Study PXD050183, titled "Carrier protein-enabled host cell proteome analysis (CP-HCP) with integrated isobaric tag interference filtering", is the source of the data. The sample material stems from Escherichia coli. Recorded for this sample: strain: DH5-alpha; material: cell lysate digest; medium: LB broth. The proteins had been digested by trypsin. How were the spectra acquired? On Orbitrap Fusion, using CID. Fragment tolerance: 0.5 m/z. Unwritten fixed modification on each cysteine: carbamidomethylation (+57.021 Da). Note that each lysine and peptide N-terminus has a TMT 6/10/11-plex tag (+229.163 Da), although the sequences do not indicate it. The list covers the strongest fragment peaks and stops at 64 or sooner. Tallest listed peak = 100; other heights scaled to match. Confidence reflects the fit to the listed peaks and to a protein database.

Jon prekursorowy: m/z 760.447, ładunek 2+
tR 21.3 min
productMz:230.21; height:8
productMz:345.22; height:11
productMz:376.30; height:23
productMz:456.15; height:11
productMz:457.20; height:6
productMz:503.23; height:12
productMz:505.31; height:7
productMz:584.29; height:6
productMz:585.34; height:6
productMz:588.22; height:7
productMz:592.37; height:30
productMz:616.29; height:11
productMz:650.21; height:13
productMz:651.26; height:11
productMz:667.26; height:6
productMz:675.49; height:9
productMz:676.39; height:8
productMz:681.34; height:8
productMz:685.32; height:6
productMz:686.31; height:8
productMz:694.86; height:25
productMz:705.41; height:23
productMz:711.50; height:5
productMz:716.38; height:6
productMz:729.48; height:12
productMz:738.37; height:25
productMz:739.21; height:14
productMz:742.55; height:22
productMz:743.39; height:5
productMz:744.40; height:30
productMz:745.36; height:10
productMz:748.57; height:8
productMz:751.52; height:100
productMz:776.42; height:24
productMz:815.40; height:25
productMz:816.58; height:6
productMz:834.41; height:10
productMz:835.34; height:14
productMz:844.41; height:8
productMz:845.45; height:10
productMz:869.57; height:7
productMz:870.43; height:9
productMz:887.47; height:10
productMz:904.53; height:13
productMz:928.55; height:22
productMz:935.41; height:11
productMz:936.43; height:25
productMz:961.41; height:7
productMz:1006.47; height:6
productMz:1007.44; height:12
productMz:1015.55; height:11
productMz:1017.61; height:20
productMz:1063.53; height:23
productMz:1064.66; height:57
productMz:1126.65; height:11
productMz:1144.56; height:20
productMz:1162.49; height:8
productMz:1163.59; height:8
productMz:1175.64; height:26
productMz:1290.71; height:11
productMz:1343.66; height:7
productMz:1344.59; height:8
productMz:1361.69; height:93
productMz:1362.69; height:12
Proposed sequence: DGTLQALSEK
Estimated probability: 0.99
Mods: only the fixed ones
Calculated monoisotopic mass: 1518.8659 Da
Share of listed intensity explained: 44%
Protein match: L-cystine-binding protein TcyJ (tcyJ, P0AEM9)
Taxon: Escherichia coli
Precursor neutral mass: 1518.879 Da
Annotated peaks:
376.30,y1
505.31,y2
592.37,y3
705.41,y4
776.42,y5
904.53,y6
1017.61,y7
1175.64,y9
345.22,b1
503.23,b3
616.29,b4
744.40,b5
815.40,b6
928.55,b7
1015.55,b8
1144.56,b9
887.47,y6-NH3
1126.65,b9-H2O
716.38,a5
751.52,parent-H2O^2+
745.36,b5 M+1
816.58,b6 M+1